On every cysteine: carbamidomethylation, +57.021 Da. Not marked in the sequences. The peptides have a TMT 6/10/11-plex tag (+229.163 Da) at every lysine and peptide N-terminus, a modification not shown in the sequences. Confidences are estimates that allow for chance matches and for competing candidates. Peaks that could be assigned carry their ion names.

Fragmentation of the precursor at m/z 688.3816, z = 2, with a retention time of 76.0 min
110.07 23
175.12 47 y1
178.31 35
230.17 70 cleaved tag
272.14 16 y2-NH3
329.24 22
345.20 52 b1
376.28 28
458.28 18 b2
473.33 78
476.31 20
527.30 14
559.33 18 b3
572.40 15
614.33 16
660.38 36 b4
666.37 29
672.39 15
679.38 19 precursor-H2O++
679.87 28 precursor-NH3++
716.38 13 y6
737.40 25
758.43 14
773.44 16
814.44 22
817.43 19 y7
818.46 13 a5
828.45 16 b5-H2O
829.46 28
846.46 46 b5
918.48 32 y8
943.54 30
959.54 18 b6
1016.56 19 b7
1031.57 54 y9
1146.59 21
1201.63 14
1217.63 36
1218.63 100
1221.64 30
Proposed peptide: DLTTWIGANR
Certainty: very high, 99%
Mods: only the fixed ones
Molecular formula: C58[13C]4H99N16[15N]O18
Calculated mass: 1374.7459 Da
Share of listed intensity explained: 46%
Backbone bonds with an ion: 8 of 9
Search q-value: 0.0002
Species: Arabidopsis thaliana
Stretches of unproven order: A8-N9

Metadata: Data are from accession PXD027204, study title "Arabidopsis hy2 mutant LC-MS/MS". This sample is of Arabidopsis thaliana origin. Recorded for this sample: strain: Col-4; material: seedlings; genotype: wild type; medium: half-strength Murashige and Skoog, 1% sucrose, agar; fraction: 5. Digestion protease: trypsin. These are HCD spectra acquired on Orbitrap Fusion Lumos.